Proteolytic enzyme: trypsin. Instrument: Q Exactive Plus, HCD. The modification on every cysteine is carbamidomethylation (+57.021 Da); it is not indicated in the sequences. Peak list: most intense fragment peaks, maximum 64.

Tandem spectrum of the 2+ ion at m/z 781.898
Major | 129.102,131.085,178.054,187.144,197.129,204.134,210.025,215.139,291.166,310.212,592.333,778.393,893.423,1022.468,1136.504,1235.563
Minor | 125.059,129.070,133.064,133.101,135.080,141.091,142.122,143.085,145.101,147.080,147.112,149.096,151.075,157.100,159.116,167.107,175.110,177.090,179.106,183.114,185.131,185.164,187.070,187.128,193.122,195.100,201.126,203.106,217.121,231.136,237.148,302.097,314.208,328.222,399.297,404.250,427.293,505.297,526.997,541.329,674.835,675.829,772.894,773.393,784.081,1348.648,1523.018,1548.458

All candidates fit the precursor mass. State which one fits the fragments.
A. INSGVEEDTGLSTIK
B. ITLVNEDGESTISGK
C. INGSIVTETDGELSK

Answer B: ITLVNEDGESTISGK.

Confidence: 99%
Ions assigned: 129.102 y1-H2O, 147.112 y1, 187.070 internal-GE, 187.144 a2, 197.129 b2-H2O, 204.134 y2, 215.139 b2, 291.166 y3, 302.097 internal-EDG, 310.212 b3-H2O, 314.208 internal-TLV, 328.222 b3, 399.297 a4, 404.250 y4, 427.293 b4, 505.297 y5, 541.329 b5, 592.333 y6, 674.835 y13 2+, 772.894 p-H2O 2+, 773.393 p-NH3 2+, 778.393 y8, 893.423 y9, 1022.468 y10, 1136.504 y11, 1235.563 y12, 1348.648 y13